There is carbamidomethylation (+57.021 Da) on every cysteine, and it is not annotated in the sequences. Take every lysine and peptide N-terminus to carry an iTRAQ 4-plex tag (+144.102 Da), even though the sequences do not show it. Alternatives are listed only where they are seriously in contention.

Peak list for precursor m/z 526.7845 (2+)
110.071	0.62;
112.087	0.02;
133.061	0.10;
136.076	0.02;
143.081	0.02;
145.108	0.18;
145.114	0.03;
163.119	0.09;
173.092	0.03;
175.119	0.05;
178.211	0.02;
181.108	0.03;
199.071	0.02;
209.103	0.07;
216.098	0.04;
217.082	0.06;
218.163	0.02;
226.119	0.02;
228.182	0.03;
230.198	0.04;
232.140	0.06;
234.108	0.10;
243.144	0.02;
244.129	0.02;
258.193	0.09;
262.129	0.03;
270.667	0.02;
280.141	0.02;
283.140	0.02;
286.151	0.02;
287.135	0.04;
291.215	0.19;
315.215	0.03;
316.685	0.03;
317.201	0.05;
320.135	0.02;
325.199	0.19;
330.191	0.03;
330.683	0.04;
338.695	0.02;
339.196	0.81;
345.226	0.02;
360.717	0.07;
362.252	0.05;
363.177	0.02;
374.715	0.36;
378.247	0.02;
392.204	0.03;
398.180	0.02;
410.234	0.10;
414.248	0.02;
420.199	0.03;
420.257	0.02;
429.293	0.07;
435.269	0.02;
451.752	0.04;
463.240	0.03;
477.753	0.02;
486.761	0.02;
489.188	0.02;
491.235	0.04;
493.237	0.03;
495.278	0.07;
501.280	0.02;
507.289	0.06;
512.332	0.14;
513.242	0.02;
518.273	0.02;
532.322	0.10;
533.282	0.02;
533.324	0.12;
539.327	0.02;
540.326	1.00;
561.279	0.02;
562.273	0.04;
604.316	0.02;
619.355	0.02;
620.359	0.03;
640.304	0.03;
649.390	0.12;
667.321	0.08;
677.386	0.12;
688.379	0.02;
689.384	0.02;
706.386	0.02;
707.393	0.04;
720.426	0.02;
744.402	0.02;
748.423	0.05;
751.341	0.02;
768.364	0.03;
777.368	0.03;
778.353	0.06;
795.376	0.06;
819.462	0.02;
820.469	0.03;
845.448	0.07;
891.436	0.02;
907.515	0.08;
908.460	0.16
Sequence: IGPQHAATN
Probability correct: 99%
Molecular formula: C42[13C]3H73N14[15N]O14
Precursor error: +1.1 ppm
Matched intensity: 64%
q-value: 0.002
Organism: Mus musculus
Order taken from the database: P3-Q4
Explained peaks: {"y1": 133.06, "y2": 234.11, "y5": 513.24, "y8": 795.38, "b1": 258.19, "b2": 315.22, "b4": 540.33, "b5": 677.39, "b5^2": 339.20, "b6": 748.42, "b6^2": 374.72, "b7": 819.46, "b7^2": 410.23, "y2-H2O": 216.10, "y2-NH3": 217.08, "y3-H2O": 287.14, "y8-H2O": 777.37, "y8-NH3": 778.35, "b5-H2O^2": 330.19, "b5-NH3^2": 330.68, "b8-H2O^2": 451.75, "a1": 230.20, "a4": 512.33, "a5": 649.39, "a6": 720.43, "precursor-NH3^2": 518.27, "int. AA": 143.08, "int. AT": 173.09, "int. HA-CO": 181.11, "int. HA": 209.10, "int. PQ": 226.12, "int. AAT": 244.13, "int. HAA": 280.14, "int. GPQ": 283.14, "int. PQH": 363.18, "int. GPQH": 420.20, "H immonium": 110.07, "intact tag": 145.11}

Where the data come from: The sample material stems from Mus musculus. Experimental condition: material: sperm; itraq mix: Cmtm4 knockout and wild type. Proteolysis was carried out with trypsin. Mass spectrometer: Q Exactive.